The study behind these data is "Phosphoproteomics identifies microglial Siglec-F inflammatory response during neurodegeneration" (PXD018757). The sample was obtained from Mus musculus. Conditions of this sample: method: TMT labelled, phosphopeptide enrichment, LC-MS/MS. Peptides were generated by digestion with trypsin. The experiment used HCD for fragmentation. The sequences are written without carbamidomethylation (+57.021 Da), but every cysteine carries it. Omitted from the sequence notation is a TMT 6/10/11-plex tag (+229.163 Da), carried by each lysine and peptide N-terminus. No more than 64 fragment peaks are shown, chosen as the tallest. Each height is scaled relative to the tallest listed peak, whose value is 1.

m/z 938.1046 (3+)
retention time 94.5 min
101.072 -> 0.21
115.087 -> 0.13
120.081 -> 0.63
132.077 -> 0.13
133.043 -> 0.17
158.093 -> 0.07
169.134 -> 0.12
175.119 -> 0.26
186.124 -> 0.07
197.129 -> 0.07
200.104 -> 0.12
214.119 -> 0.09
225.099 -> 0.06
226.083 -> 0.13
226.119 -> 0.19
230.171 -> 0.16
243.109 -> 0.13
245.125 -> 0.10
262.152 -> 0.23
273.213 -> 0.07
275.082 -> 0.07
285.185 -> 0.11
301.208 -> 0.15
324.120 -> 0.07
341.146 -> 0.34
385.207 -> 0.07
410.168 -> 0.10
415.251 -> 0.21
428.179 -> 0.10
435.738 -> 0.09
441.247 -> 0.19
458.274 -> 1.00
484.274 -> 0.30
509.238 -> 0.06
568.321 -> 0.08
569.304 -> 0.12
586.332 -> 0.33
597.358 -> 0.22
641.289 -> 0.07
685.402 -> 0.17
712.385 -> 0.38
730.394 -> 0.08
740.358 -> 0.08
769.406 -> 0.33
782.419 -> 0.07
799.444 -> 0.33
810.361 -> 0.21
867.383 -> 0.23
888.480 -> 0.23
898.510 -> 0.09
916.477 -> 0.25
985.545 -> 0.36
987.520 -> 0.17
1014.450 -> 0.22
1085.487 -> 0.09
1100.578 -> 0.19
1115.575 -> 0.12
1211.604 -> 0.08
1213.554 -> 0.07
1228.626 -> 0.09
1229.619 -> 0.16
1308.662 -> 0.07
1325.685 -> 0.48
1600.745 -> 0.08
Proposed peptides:
  ANS[+79.9663]LDGFAQNCPQDSVNVQPVSR 99%
Mods: phosphorylation on S3
Precursor error: +2.5 ppm
Share of listed intensity explained: 88%
Protein match: A-kinase anchor protein SPHKAP (Sphkap, Q6NSW3)
Neutral mass: 2811.292 Da
Residues whose order the peaks leave open: S3-D5, N10-C11, P20-V21
Peaks accounted for:
101.072,immonium Q
120.081,immonium F
133.043,immonium C(cam)
158.093,y1-17
169.134,int PV-28
175.119,y1
186.124,int VN-28
197.129,int PV
200.104,int AQ
214.119,int VN
226.119,int PQ
230.171,intact tag
243.109,int QN
245.125,y2-17
262.152,y2
273.213,a1
275.082,int NC
301.208,b1
341.146,int PQD
415.251,b2
428.179,int PQDS
441.247,y4-17
458.274,y4
484.274,b3-98
568.321,y5-18
569.304,y5-17
586.332,y5
597.358,b4-98
641.289,int PQDSVN
685.402,y6
712.385,b5-98
769.406,b6-98
782.419,y7-17
799.444,y7
810.361,b5
867.383,b6
898.510,y8
916.477,b7-98
985.545,y9
987.520,b8-98
1014.450,b7
1085.487,b8
1100.578,y10
1115.575,b9-98
1211.604,y11-17
1213.554,b9
1228.626,y11
1229.619,b10-98
1308.662,y12-17
1325.685,y12